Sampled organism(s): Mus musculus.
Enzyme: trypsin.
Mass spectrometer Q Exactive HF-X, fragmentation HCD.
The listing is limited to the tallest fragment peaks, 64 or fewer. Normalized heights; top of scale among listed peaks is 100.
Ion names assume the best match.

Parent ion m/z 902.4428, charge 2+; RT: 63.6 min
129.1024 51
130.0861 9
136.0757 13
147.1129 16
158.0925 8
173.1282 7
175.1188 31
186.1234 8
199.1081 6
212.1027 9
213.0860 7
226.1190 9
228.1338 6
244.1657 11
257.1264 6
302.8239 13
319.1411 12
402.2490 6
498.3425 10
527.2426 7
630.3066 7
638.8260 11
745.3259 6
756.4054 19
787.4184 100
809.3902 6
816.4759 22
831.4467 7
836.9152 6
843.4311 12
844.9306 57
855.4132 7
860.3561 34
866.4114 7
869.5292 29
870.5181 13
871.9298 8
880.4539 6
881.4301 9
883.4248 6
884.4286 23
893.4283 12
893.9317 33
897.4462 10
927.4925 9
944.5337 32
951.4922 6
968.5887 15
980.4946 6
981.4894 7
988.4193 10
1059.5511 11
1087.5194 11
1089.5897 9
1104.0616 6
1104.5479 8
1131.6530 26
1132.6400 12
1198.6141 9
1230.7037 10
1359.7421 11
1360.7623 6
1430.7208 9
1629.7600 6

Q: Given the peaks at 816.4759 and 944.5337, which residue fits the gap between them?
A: The peaks are 128.0578 apart, matching glutamine (Q) with residue mass 128.0586.

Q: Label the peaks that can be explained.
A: y1 +R 175.1188; y3 +QV 402.2490; y7 816.4759; y8 +Q 944.5337; y9 +D 1059.5511; y13²⁺ 787.4184; y14²⁺ +D 844.9306; b6 745.3259; b7 +D 860.3561; b8 +Q 988.4193; b14 1629.7600; y1-NH3 158.0925; y8-NH3 927.4925; y10-NH3 1198.6141; precursor-H2O²⁺ 893.4283; precursor-NH3²⁺ 893.9317; int. QP 226.1190; int. NI 228.1338

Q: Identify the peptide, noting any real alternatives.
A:
1. DDMNIRDQPFGIQVR (0.99)

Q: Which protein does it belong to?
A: Corepressor interacting with RBPJ 1 (Cir1, Q9DA19), residues 110 to 124.

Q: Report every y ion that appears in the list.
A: y1, y3, y7, y8, y9, y13 and y14.

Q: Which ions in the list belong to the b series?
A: b6, b7, b8 and b14.

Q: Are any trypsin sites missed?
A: Yes; the enzyme missed 1, after R6.